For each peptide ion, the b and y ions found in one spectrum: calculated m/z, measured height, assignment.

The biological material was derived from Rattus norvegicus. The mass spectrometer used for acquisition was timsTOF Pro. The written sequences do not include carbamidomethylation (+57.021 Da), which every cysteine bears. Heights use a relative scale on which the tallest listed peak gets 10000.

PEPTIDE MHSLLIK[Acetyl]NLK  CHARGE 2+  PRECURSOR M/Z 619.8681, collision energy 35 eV
1) {260.20, 4124} y2
2) {269.11, 10000} b2
3) {356.14, 3376} b3
4) {374.24, 3640} y3
5) {469.22, 3860} b4
6) {544.35, 5703} y4
7) {582.31, 1096} b5
8) {657.43, 2896} y5
9) {695.39, 2368} b6
10) {770.51, 2632} y6
11) {865.50, 2018} b7
12) {883.60, 3992} y7
13) {970.63, 5264} y8
14) {979.54, 2062} b8
15) {1092.62, 2983} b9
16) {1107.69, 3552} y9

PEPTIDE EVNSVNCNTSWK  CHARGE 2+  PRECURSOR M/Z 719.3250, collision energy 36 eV
1) {420.22, 2756} y3
2) {521.27, 5190} y4
3) {529.26, 2756} b5
4) {635.31, 2542} y5
5) {795.35, 2271} y6
6) {909.39, 10000} y7
7) {1008.46, 5298} y8
8) {1095.49, 2864} y9
9) {1209.53, 2920} y10

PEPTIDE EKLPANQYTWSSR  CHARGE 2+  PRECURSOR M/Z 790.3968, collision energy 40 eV
1) {258.14, 5801} b2
2) {262.15, 4951} y2
3) {349.18, 2450} y3
4) {371.23, 8350} b3
5) {468.28, 1801} b4
6) {535.26, 3850} y4
7) {539.32, 2749} b5
8) {636.31, 2700} y5
9) {653.36, 3850} b6
10) {781.42, 2649} b7
11) {799.37, 2800} y6
12) {927.43, 5000} y7
13) {1041.47, 4900} y8
14) {1112.51, 2849} y9
15) {1209.56, 10000} y10
16) {1322.65, 1300} y11
17) {1405.67, 950} b12

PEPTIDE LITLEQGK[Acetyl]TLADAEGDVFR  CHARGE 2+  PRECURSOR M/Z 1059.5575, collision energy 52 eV
1) {227.18, 3296} b2
2) {322.19, 1245} y2
3) {328.22, 3809} b3
4) {421.26, 3132} y3
5) {441.31, 3589} b4
6) {536.28, 2051} y4
7) {570.35, 6411} b5
8) {593.30, 7417} y5
9) {698.41, 6943} b6
10) {722.35, 3499} y6
11) {755.43, 2234} b7
12) {793.38, 8755} y7
13) {908.41, 10000} y8
14) {925.54, 3425} b8
15) {979.45, 9487} y9
16) {1026.58, 2913} b9
17) {1092.53, 3552} y10
18) {1139.67, 3186} b10
19) {1193.58, 5220} y11
20) {1210.70, 861} b11
21) {1325.73, 1154} b12
22) {1363.69, 1154} y12
23) {1396.77, 970} b13
24) {1420.71, 2252} y13
25) {1525.81, 476} b14
26) {1548.77, 421} y14
27) {1677.81, 494} y15
28) {1697.86, 403} b16

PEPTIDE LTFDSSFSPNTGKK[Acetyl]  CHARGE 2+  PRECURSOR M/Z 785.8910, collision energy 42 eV
1) {215.14, 2158} b2
2) {317.22, 1247} y2
3) {362.21, 1655} b3
4) {374.24, 4773} y3
5) {475.29, 2446} y4
6) {477.23, 1798} b4
7) {564.27, 1390} b5
8) {589.33, 1079} y5
9) {651.30, 695} b6
10) {686.38, 3982} y6
11) {773.42, 10000} y7
12) {798.37, 1511} b7
13) {885.40, 2350} b8
14) {920.48, 3982} y8
15) {1007.52, 2878} y9
16) {1094.55, 4172} y10
17) {1096.49, 551} b10
18) {1209.57, 1271} y11
19) {1356.64, 1487} y12

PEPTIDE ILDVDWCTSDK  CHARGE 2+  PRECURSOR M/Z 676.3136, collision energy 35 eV
1) {342.20, 5073} b3
2) {349.17, 4031} y3
3) {441.27, 4553} b4
4) {450.22, 4104} y4
5) {610.25, 6118} y5
6) {742.38, 2686} b6
7) {796.33, 6719} y6
8) {911.36, 10000} y7
9) {1010.42, 5449} y8
10) {1125.45, 5073} y9
11) {1238.54, 4478} y10

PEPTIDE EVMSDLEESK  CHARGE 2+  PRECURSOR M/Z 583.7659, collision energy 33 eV
1) {229.12, 9565} b2
2) {234.14, 6089} y2
3) {492.23, 9277} y4
4) {605.31, 8408} y5
5) {720.34, 5942} y6
6) {807.37, 10000} y7
7) {938.41, 3914} y8
8) {1037.48, 4783} y9

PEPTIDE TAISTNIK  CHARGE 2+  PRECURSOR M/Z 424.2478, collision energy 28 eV
1) {260.20, 1394} y2
2) {374.24, 1370} y3
3) {475.29, 880} y4
4) {562.32, 7358} y5
5) {675.40, 10000} y6
6) {746.44, 2396} y7

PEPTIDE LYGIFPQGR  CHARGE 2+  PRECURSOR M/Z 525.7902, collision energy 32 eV
1) {277.15, 10000} b2
2) {334.18, 1266} b3
3) {360.20, 5825} y3
4) {457.25, 8735} y4
5) {604.32, 7593} y5
6) {774.43, 8101} y7

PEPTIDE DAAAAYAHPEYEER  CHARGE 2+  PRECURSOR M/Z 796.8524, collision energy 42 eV
1) {400.18, 2178} b5
2) {596.27, 5049} y4
3) {634.28, 891} b7
4) {725.31, 2178} y5
5) {771.34, 10000} b8
6) {822.36, 5146} y6
7) {959.42, 6533} y7
8) {1030.46, 1188} y8
9) {1193.52, 3169} y9

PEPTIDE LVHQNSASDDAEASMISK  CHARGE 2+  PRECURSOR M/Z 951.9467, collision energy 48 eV
1) {347.23, 7822} y3
2) {350.22, 7622} b3
3) {478.27, 8120} y4
4) {478.28, 5547} b4
5) {592.32, 7329} b5
6) {636.34, 7329} y6
7) {679.35, 9209} b6
8) {750.39, 9209} b7
9) {765.38, 4653} y7
10) {837.42, 2278} b8
11) {952.45, 10000} b9
12) {1066.47, 2971} y10
13) {1138.51, 2377} b11
14) {1425.62, 7622} y14

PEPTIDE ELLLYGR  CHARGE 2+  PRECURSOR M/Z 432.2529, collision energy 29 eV
1) {356.22, 2905} b3
2) {395.20, 10000} y3
3) {508.29, 3088} y4
4) {621.37, 3457} y5
5) {734.46, 2169} y6

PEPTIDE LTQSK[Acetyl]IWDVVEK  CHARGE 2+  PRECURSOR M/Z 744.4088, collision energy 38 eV
1) {215.14, 6665} b2
2) {276.16, 3599} y2
3) {343.20, 1666} b3
4) {375.22, 6743} y3
5) {430.23, 3674} b4
6) {474.29, 4280} y4
7) {589.32, 5835} y5
8) {600.34, 9434} b5
9) {713.42, 1628} b6
10) {775.40, 10000} y6
11) {888.48, 6289} y7
12) {899.50, 833} b7
13) {1014.53, 757} b8
14) {1058.59, 1212} y8
15) {1113.59, 795} b9
16) {1145.62, 2462} y9
17) {1212.66, 757} b10
18) {1273.68, 3408} y10